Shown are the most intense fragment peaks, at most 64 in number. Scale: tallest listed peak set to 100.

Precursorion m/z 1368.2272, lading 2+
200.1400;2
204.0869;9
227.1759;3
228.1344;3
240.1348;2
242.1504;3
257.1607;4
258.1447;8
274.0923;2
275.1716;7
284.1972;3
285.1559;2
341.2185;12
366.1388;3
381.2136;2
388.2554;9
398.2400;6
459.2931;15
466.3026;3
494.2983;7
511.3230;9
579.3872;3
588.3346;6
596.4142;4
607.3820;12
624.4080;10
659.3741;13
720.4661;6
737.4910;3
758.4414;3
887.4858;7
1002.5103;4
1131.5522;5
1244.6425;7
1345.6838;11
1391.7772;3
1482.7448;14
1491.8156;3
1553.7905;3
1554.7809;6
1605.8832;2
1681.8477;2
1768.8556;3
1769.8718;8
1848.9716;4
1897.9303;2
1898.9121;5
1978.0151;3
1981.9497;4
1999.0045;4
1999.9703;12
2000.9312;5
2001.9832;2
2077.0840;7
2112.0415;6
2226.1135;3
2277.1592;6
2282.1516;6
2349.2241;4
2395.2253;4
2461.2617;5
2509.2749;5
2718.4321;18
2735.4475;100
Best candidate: LLNLGLITESQAHTLEDEVAEALQK, secure
Modifications: none
Theoretical neutral mass: 2734.4389 Da
Error: +0.3 ppm
Matched intensity: 78%
Bonds covered: 21 of 24
Residues the ladder does not order: E9-S10, Q24-K25
Marked peaks: LN-28 internal 200.1400, b_2 227.1759, LN internal 228.1344, LQ internal 242.1504, y_2-18 257.1607, y_2-17 258.1447, y_2 275.1716, LGL internal 284.1972, NLG internal 285.1559, b_3 341.2185, y_3 388.2554, LNLG internal 398.2400, y_4 459.2931, b_5-17 494.2983, b_5 511.3230, y_5 588.3346, a_6 596.4142, b_6-17 607.3820, b_6 624.4080, y_6 659.3741, b_7-17 720.4661, b_7 737.4910, y_7 758.4414, y_8 887.4858, y_9 1002.5103, y_10 1131.5522, y_11 1244.6425, y_12 1345.6838, y_13 1482.7448, b_14 1491.8156, y_14 1553.7905, y_15 1681.8477, b_17 1848.9716, y_17 1897.9303, b_18 1978.0151, y_18-17 1981.9497, b_19 2077.0840, y_19 2112.0415, b_21 2277.1592, y_21 2282.1516, y_22 2395.2253, b_23 2461.2617, y_23 2509.2749, prec 2735.4475

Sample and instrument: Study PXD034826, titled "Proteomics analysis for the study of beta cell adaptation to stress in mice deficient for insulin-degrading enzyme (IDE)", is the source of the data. Organism of origin: Mus musculus. The proteins had been digested by trypsin. Data acquired on timsTOF. Fragments with a clear isotope pattern were recalculated as singly charged ions.